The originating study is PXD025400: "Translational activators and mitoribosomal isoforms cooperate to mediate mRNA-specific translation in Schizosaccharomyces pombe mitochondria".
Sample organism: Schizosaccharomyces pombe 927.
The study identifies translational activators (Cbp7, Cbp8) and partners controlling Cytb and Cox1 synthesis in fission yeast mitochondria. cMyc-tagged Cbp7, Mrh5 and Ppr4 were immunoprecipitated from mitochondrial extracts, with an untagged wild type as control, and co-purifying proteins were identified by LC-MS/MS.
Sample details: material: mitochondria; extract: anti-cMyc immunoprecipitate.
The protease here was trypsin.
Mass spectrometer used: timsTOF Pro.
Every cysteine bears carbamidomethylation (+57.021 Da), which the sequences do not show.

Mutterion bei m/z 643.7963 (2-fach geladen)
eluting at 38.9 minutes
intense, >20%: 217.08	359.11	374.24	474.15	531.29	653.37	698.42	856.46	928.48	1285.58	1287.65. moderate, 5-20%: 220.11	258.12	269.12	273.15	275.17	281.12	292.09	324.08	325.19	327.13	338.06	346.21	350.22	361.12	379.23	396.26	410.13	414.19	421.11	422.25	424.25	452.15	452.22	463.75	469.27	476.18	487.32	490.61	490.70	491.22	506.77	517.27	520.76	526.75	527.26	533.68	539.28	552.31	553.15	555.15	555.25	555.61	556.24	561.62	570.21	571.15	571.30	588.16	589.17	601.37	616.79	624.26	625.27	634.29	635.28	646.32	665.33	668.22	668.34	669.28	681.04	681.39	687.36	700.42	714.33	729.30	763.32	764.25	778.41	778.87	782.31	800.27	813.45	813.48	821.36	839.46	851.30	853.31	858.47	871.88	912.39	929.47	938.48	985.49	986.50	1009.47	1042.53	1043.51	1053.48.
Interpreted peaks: y2 = 275.17 | y3 = 374.24 | y4 = 487.32 | y5 = 601.37 | y6 = 698.42 | y7 = 813.45 | y8 = 928.48 | y9 = 1042.53 | b3 = 359.11 | b4 = 474.15 | b5 = 589.17 | b7 = 800.27 | y6-NH3 = 681.39 | b5-H2O = 571.15 | b6-H2O = 668.22 | a2 = 217.08 | parent-NH3^2 = 635.28 | internal PNI = 325.19 | internal DPN = 327.13 | internal PNIVQ = 552.31
Proposed peptide: DENDDPNIVQK - 0.99
Modifications: none | Molecular formula: C52H83N15O23 | Precursor mass error: -0.4 ppm | Intensity explained: 33% | Backbone bonds with an ion: 8 of 10 | From protein: DSC E3 ubiquitin ligase complex subunit 3 (dsc3, Q9HE10) | Location: 79-89 | Observed mass: 1285.578 Da | Order not shown by the fragments: D1-E2, Q10-K11